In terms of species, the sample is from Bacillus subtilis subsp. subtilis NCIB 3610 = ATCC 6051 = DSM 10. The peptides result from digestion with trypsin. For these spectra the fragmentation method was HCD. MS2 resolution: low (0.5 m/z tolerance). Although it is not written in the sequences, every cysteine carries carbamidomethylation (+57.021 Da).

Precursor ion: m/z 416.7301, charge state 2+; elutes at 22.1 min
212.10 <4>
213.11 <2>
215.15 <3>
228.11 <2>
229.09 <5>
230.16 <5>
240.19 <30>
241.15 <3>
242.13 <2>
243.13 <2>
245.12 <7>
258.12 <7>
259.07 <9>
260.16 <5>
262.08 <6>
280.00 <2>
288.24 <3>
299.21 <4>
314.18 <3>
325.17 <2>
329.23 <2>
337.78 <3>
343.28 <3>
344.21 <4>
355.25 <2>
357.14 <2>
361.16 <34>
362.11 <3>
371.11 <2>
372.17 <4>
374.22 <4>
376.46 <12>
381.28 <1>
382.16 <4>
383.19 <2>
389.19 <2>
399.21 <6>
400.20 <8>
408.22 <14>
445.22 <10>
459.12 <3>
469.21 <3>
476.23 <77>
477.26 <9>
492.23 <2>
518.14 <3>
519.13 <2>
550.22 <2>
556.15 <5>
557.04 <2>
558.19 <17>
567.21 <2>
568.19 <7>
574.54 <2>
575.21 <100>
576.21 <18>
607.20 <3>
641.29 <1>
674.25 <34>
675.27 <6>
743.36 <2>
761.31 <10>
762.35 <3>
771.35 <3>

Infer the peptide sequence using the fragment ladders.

Since the precursor at m/z 416.7301 has charge 2+, its neutral mass is 831.446 Da.

We read the y series from the C-terminus, starting from water plus a proton (19.018):
y2 262.08: +243.06 = a gap that may be D + K/Q, or E + N, or G + W, or R + S (this step gives no order)
y3 361.16: +99.08 = V
y4 476.23: +115.07 = D
y5 575.21: +98.98 = V
y6 674.25: +99.04 = V
y7 761.31: +87.06 = S
From the end of the y ladder to the whole peptide (MH+): 71.14 = A

The b-ion series, read from the N-terminus, with a start of 1.007 (one proton):
b 258.12: +257.11 = a gap that may be A + W, or C(+57.02) + P, or E + K/Q, or R + T (this step gives no order)
b 357.14: +99.02 = V

So far the sequence reads ASVVDV(243.06 Da), with masses in place of the unread parts.

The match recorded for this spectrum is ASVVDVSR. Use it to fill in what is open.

243.06 = SR (calculated 243.133)
Whole peptide: calculated 831.445 Da, measured 831.446.

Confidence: confident
Ion assignments: [(240.19, "b3-H2O"), (245.12, "y2-NH3"), (258.12, "b3"), (262.08, "y2"), (344.21, "y3-NH3"), (357.14, "b4"), (361.16, "y3"), (362.11, "y3 iso1"), (459.12, "y4-NH3"), (476.23, "y4"), (477.26, "y4 iso1"), (558.19, "y5-NH3"), (575.21, "y5"), (576.21, "y5 iso1"), (674.25, "y6"), (675.27, "y6 iso1"), (743.36, "y7-H2O"), (761.31, "y7"), (762.35, "y7 iso1")]